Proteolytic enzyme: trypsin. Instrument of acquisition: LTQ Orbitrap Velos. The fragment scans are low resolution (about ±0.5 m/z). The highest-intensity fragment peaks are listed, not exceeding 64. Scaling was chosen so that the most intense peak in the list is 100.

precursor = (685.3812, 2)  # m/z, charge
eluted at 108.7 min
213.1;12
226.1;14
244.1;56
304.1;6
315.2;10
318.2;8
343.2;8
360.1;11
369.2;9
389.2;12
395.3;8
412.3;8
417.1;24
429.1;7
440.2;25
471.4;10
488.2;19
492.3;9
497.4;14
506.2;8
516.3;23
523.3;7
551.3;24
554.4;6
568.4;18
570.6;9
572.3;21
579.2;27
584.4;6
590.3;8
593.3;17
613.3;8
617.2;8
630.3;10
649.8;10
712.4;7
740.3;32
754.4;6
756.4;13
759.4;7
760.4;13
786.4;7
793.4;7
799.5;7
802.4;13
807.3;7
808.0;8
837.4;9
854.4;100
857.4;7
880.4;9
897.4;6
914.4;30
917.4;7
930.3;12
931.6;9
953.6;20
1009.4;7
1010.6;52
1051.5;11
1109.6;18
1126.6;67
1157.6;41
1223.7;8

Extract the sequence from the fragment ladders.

The precursor sits at m/z 685.3812 with charge 2+, so the neutral mass is 1368.748 Da.

y series (read from the C-terminus; start 19.018, water plus a proton):
y2 244.1: +225.1 = maybe K/Q + P; order not shown
y3 343.2: +99.1 = V
y4 440.2: +97.0 = P
y5 568.4: +128.2 = K/Q
y7 740.3: +171.9 = maybe A + T, or D + G; order not shown
y8 854.4: +114.1 = N
y9 953.6: +99.2 = V
y10 1010.6: +57.0 = G
y11 1157.6: +147.0 = F
The last y ion falls 212.2 short of MH+, which corresponds to maybe D + P, or L/I + V; order not shown

b fragments, read from the N-terminus, starting with one proton (1.007):
b2 213.1: +212.1 = maybe D + P, or L/I + V; order not shown
b3 360.1: +147.0 = F
b4 417.1: +57.0 = G
b5 516.3: +99.2 = V
b6 630.3: +114.0 = N
b8 802.4: +172.1 = maybe A + T, or D + G; order not shown
b9 930.3: +127.9 = K/Q
b11 1126.6: +196.3 = maybe P + V; order not shown
b12 1223.7: +97.1 = P
MH+ minus water minus the last b ion: 128.0 = K/Q

Reading, N- to C-terminus: [gap 212.1]FGVN[gap 172.1](K/Q)PVP(K/Q) (unresolved stretches are given as masses).

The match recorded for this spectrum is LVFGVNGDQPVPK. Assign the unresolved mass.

LV accounts for the 212.1 gap (calc. 212.152).
GD accounts for the 172.1 gap (calc. 172.048).
Whole peptide: calculated 1368.740 Da, measured 1368.748.

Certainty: 0.99
Fragment matches: 244.1 -> y2+, 343.2 -> y3+, 440.2 -> y4+, 568.4 -> y5+, 740.3 -> y7+, 854.4 -> y8+, 953.6 -> y9+, 1010.6 -> y10+, 506.2 -> y10++, 1157.6 -> y11+, 213.1 -> b2+, 360.1 -> b3+, 417.1 -> b4+, 516.3 -> b5+, 630.3 -> b6+, 802.4 -> b8+, 930.3 -> b9+, 1126.6 -> b11+, 1223.7 -> b12+, 226.1 -> y2-H2O+, 551.3 -> y5-NH3+, 837.4 -> y8-NH3+, 613.3 -> b6-NH3+, 1009.4 -> b10-H2O+, 1109.6 -> b11-NH3+, 389.2 -> a4+, 488.2 -> a5+